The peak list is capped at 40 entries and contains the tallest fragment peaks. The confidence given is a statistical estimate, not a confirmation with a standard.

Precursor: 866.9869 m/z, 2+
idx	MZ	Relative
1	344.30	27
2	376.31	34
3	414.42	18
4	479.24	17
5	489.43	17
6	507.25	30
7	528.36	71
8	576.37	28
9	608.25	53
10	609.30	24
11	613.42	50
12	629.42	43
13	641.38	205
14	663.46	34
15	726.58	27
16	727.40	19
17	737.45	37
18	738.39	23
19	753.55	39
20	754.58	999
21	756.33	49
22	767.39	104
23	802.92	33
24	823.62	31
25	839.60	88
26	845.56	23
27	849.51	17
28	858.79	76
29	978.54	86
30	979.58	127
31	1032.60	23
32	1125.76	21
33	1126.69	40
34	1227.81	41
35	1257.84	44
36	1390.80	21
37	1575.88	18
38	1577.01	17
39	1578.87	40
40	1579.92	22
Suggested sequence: (tmt)-NYTFPSFASLK(tmt)
Posterior probability: 99%
Calculated mass: 1731.9602 Da | Cleavages seen: 7 of 10 | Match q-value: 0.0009 | Species: Paratrimastix pyriformis | Observed mass: 1731.959 Da | Stretches of unproven order: P5-A8
Matched peaks:
m/z 978.54: y7
m/z 608.25: b3
m/z 629.42: y4-H2O
m/z 737.45: b4-H2O
m/z 376.31: y1
m/z 507.25: b2
m/z 576.37: y3
m/z 344.30: b1
m/z 609.30: b3 isotope
m/z 1125.76: y8
m/z 489.43: y2
m/z 479.24: a2

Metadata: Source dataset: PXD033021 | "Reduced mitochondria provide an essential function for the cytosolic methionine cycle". Taxonomy: Paratrimastix pyriformis. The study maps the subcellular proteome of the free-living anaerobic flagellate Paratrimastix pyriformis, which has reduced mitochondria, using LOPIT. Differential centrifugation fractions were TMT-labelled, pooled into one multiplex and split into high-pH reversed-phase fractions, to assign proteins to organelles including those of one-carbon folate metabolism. Sample conditions: material: cells; tmt channels: differential centrifugation subcellular fractions (LOPIT). The digesting enzyme was trypsin. Fragmentation: CID; instrument: Orbitrap Fusion. Fragment masses are of low resolution, good to about 0.5 m/z.